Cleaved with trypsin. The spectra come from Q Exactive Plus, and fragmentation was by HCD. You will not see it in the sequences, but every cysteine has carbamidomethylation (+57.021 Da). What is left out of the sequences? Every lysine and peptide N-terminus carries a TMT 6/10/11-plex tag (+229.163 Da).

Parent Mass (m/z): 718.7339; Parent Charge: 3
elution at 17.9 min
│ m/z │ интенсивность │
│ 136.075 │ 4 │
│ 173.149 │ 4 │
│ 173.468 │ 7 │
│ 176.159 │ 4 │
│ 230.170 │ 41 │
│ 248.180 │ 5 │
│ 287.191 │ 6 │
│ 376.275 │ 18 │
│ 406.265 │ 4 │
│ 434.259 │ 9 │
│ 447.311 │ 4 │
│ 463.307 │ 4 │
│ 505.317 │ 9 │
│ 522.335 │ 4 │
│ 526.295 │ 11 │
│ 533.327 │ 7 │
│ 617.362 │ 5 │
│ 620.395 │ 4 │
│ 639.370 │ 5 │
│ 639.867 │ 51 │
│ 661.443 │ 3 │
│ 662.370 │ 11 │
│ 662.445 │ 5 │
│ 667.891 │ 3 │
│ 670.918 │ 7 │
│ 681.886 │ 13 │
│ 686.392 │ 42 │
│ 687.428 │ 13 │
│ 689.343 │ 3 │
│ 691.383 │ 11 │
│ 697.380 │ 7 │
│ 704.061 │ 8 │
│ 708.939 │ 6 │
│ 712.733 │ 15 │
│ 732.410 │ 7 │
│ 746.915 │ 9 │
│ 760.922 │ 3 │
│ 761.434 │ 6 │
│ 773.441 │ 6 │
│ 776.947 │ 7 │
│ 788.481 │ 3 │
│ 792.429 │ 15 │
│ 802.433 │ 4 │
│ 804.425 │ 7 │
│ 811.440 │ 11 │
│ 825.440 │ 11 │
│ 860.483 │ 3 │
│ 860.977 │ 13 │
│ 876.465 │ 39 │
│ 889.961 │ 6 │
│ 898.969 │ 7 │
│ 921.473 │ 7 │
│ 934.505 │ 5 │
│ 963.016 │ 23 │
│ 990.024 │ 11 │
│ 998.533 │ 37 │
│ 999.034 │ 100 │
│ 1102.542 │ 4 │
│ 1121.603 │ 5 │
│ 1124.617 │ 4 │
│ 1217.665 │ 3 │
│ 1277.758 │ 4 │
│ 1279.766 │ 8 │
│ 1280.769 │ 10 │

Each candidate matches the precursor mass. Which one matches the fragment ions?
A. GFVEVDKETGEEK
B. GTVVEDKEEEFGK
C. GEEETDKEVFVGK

A, which is GFVEVDKETGEEK. The matched b and y ions number 23 for A, 4 for B and 4 for C.

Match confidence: very high
Marked peaks: 230.17 whole tag, 287.19 b1, 376.28 y1, 406.27 a2, 434.26 b2, 505.32 y2, 533.33 b3, 617.36 b7^2, 639.87 y7^2, 662.37 b4, 681.89 b8^2, 691.38 y4, 697.38 y8^2, 712.73 precursor-H2O^3, 732.41 b9^2, 746.92 y9^2, 760.92 b10^2, 761.43 b5, 792.43 y5, 802.43 y10-H2O^2, 811.44 y10^2, 825.44 b11^2, 860.98 y11^2, 876.47 b6, 889.96 b12^2, 921.47 y6, 934.51 y12^2